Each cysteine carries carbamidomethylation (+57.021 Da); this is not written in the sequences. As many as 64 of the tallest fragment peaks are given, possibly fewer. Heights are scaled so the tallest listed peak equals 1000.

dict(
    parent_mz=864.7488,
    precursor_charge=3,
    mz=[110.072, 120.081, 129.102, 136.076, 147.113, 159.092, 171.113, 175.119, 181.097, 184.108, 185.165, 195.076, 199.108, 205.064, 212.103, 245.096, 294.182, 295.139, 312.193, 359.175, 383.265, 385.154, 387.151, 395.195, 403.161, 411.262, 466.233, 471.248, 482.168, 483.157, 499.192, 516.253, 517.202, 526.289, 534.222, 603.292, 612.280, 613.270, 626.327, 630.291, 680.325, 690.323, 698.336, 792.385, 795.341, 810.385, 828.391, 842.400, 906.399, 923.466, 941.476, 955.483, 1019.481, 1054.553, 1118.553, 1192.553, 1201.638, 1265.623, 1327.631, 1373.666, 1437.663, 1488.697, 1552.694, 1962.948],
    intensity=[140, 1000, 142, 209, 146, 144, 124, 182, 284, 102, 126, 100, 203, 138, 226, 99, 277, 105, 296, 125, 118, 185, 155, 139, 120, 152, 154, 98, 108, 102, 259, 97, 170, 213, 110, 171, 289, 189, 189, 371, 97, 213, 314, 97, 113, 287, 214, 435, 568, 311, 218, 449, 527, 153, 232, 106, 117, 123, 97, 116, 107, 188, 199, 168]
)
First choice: NPM(ox)GTIPTLVDGDFVISESHATM(ox)K, probability 85%; alternatively PNM(ox)GTIPTLVDGDFVISESHATM(ox)K, probability 15%
The peaks leave doubt about the order of one residue pair.
Elemental formula: C111H178N28O39S2 | Theoretical neutral mass: 2591.2247 Da | Share of listed intensity explained: 81% | Backbone bonds with an ion: 16 of 23 | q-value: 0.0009 | Precursor neutral mass: 2591.225 Da | Order not shown by the fragments: N1-P2, M3-T5, P7-T8, G12-D13, S17-E18, T22-M23
Fragment matches, taking the likeliest candidate: 110.072 immonium H; 120.081 immonium F; 129.102 y1-H2O; 147.113 y1; 171.113 PT-CO internal; 181.097 PT-H2O internal; 184.108 a2; 195.076 b2-NH3; 199.108 PT internal; 205.064 M(ox)G internal; 212.103 b2; 245.096 PM(ox) internal; 294.182 TIP-H2O internal; 295.139 b3-CH4SO; 312.193 TIP internal; 387.151 VDGD internal; 395.195 y3; 403.161 PM(ox)GT internal; 411.262 PTLV internal; 466.233 y4; 499.192 b5-H2O; 517.202 b5; 526.289 PTLVD internal; 603.292 y5; 612.280 b6-H2O; 613.270 b6-NH3; 626.327 y6-CH4SO; 630.291 b6; 690.323 y6; 810.385 b8-H2O; 828.391 b8; 842.400 y8-CH4SO; 906.399 y8; 923.466 b9-H2O; 941.476 b9; 955.483 y9-CH4SO; 1019.481 y9; 1054.553 y10-CH4SO; 1118.553 y10; 1265.623 y11; 1327.631 b13; 1373.666 y13-CH4SO; 1437.663 y13; 1488.697 y14-CH4SO; 1552.694 y14; 1962.948 y18

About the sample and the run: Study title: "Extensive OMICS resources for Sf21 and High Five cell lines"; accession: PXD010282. The study covers Spodoptera frugiperda and Trichoplusia ni. Sample details: strain: Sf21; material: cells; extract: tryptic peptides, high pH reversed-phase prefractionated; method: MaxQuant Andromeda peak list, HCD FTMS. The peptides come from proteins digested with trypsin. Processing: isotope clusters collapsed and converted to charge 1; other peaks left as measured.